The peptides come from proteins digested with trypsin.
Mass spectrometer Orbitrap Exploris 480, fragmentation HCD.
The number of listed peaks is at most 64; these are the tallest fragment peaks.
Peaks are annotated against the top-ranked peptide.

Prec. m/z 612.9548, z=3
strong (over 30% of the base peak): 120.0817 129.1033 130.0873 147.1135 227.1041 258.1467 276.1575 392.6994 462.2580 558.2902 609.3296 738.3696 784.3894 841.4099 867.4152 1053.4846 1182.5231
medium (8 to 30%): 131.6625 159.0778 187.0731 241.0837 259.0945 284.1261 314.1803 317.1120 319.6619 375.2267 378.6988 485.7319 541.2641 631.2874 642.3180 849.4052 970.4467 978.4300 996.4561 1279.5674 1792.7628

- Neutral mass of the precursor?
  1835.843 Da; that is (m/z − 1.00728) times 3.

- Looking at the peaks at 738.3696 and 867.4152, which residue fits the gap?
  The step is 129.0456; glutamate (E) has residue mass 129.0426 and matches it.

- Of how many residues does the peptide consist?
  The peptide is 16 residues long.

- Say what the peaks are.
  imm F (120.08), b2²⁺ (129.10), y1-NH3 (130.09), y1 (147.11), GE-CO internal (159.08), GE internal (187.07), EP internal (227.10), EE-H2O internal (241.08), y2-H2O (258.15), EE internal (259.09), y2 (276.16), GEP internal (284.13), b6-NH3²⁺ (319.66), y3 (375.23), b7²⁺ (392.70), y4 (462.26), b9²⁺ (485.73), b5-NH3 (541.26), b5 (558.29), y5 (609.33), y11-H2O²⁺ (631.29), y6 (738.37), b7 (784.39), b8 (841.41), y7-H2O (849.41), y7 (867.42), b9 (970.45), y8 (996.46), y9 (1053.48), y10 (1182.52), y11 (1279.57)

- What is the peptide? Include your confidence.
  1. KKDGEPEGEEEFSVEK, probability 0.99

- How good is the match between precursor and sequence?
  Against the calculated m/z of 612.9548, the error is 0.0 ppm.